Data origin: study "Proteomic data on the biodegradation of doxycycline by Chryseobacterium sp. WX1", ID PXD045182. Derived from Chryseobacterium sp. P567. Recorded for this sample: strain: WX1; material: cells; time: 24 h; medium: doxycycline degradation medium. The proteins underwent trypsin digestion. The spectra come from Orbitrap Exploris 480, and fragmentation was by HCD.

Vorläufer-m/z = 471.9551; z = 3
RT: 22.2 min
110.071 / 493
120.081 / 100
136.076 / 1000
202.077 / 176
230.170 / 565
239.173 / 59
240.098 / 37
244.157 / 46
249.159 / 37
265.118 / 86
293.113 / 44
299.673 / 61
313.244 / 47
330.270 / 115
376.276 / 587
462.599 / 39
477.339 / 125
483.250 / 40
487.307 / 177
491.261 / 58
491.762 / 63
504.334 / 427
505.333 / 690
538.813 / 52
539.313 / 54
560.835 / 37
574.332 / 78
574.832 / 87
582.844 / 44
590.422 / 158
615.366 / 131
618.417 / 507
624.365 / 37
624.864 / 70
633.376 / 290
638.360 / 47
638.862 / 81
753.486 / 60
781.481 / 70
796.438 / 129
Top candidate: K(tmt)FLYEQK(tmt), 0.85
Formula: C62[13C]8H110N12[15N]2O16; Mass error: +0.1 ppm; Backbone bonds with an ion: 5 of 6; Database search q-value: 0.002; Measured neutral mass: 1412.843 Da; Order taken from the database: K1-F2
Peak assignments: 120.08 immonium F; 136.08 immonium Y; 230.17 cleaved tag; 244.16 y2-NH3^2; 265.12 int(YE-CO); 293.11 int(YE); 330.27 a1; 376.28 y1; 477.34 a2; 487.31 y2-NH3; 504.33 y2; 505.33 b2; 590.42 a3; 615.37 y3-H2O; 618.42 b3; 633.38 y3; 753.49 a4; 781.48 b4; 796.44 y4